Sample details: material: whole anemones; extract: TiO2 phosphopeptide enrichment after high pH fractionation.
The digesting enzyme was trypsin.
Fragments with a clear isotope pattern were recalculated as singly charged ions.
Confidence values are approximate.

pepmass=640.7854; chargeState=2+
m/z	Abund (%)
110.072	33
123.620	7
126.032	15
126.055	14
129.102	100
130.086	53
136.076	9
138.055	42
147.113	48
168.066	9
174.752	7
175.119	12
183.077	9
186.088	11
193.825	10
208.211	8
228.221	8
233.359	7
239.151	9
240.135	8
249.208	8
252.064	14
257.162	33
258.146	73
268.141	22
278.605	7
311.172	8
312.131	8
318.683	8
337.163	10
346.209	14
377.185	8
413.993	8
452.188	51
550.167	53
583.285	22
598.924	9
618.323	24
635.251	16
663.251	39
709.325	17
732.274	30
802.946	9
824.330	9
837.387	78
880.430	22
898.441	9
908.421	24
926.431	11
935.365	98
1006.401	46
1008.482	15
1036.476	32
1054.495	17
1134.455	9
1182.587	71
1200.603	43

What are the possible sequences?
[Gln->pyro-Glu]-QRS[Phospho]DISGQAQK, probability 99%

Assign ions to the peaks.
ion	m/z
y1 +K	147.113
y3 +AQ	346.209
y6 +SGQ	618.323
b2 +[Gln->pyro-Glu]-QR	268.141
b4 +S[Phospho]D	550.167
b5 +I	663.251
b8 +SGQ	935.365
b9 +A	1006.401
b10 +Q	1134.455
y1-H2O	129.102
y1-NH3	130.086
y2-H2O	257.162
y2-NH3	258.146
b3-H3PO4	337.163
b4-H3PO4	452.188
b6-H2O	732.274
b7-H3PO4	709.325
b8-H3PO4	837.387
b9-H3PO4	908.421
b10-H3PO4	1036.476
a5	635.251
int. GQ	186.088

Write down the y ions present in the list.
y1, y3 and y6.

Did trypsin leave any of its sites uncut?
Cleavage was missed after R2, for a total of 1.

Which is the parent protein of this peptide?
Rho GTPase-activating protein 21 (A0A913YBX2), residues 1848 to 1858.

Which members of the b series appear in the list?
b2, b4, b5, b8, b9 and b10.